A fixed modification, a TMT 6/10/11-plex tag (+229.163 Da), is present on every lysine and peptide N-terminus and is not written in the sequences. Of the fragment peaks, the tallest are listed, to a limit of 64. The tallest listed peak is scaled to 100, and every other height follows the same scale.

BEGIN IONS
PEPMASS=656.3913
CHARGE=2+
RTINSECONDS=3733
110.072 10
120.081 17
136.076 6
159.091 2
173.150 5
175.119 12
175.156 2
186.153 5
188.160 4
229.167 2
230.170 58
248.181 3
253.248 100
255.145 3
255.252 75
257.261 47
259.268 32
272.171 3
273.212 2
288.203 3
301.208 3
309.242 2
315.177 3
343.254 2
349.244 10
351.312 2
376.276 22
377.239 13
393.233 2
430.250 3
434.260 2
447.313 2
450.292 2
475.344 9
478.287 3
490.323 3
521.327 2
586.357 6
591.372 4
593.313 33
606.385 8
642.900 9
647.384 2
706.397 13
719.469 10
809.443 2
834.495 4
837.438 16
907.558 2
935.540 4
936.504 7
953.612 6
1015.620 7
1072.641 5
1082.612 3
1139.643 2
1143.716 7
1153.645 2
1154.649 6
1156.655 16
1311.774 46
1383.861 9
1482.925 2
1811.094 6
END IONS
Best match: FTDLMVK
Assignment confidence: 99%
PTMs: only the fixed ones; Chemical formula: C55[13C]8H104N10[15N]2O15S; Error: +0.5 ppm; Intensity explained: 39%; Cleavages seen: 6 of 6; Protein's organism: Pisum sativum
Fragment ions:
whole tag 230.170
precursor 1311.774
b3 593.313
y1 376.276
F immonium 120.081
b5 837.438
b4 706.397
b1 377.239
a1 349.244
y4 719.469
y2 475.344
y3 606.385
b6 936.504
y5 834.495
y6 935.540
b2 478.287
a5 809.443
precursor-H2O^2 647.384
a2 450.292

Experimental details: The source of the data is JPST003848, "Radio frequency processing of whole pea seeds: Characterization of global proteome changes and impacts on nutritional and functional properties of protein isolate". organism=Lathyrus oleraceus subsp. oleraceus. Sample details: material: seed protein isolate. Proteolytic enzyme: trypsin. The instrument used was Q Exactive.